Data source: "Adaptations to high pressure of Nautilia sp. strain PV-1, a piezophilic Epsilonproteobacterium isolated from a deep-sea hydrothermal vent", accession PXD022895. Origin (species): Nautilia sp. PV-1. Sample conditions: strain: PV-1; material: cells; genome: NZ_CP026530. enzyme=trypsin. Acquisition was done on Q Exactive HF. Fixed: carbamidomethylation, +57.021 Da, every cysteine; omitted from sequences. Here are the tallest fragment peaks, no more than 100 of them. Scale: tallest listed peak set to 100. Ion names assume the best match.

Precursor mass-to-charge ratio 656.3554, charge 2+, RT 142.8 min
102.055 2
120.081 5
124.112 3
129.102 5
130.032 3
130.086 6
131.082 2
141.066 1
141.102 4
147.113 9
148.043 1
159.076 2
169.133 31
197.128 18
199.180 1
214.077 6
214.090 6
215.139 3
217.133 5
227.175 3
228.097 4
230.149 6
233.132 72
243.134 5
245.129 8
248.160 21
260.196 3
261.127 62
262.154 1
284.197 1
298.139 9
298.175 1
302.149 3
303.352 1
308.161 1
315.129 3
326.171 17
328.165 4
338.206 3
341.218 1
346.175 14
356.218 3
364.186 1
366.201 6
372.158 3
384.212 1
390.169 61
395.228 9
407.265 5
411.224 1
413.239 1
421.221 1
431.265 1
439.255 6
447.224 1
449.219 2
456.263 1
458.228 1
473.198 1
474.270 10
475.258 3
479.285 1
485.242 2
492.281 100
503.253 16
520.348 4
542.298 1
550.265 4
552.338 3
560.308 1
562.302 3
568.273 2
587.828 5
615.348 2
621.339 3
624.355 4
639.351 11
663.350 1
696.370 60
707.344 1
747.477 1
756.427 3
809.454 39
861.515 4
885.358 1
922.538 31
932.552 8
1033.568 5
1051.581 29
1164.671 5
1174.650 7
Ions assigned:
y1: 147.11
y2: 248.16
y3: 395.23
y4: 492.28
y5: 639.35
y6: 696.37
y7: 809.45
y8: 922.54
y9: 1051.58
y10: 1164.67
b2: 261.13
b3: 390.17
b4: 503.25
y1-H2O: 129.10
y1-NH3: 130.09
y2-H2O: 230.15
y4-H2O: 474.27
y4-NH3: 475.26
y5-H2O: 621.34
y9-H2O: 1033.57
b2-CH4SO: 197.13
b3-CH4SO: 326.17
b3-H2O: 372.16
b4-CH4SO: 439.26
b4-H2O: 485.24
b5-CH4SO: 552.34
b7-CH4SO: 756.43
a2: 233.13
parent-CH4SO(2+): 624.36
internal LI-CO: 199.18
internal LE-CO: 215.14
internal FP-CO: 217.13
internal LI: 227.18
internal LE: 243.13
internal FP: 245.13
internal LIG: 284.20
internal GFP: 302.15
internal PFT-H2O: 328.17
internal LEL-H2O: 338.21
internal PFT: 346.18
internal LEL: 356.22
internal ELIG: 413.24
internal LIGF: 431.27
internal GFPF: 449.22
imm E: 102.06
imm F: 120.08
ID: M[+15.9949]LELIGFPFTK (99%)
Modifications: oxidation on M1
Theoretical neutral mass: 1310.6944 Da
Mass error: +1.4 ppm
Matched intensity: 82%
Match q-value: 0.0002
From protein: Large ribosomal subunit protein uL5 (rplE, B9L6M1)
Stretches of unproven order: none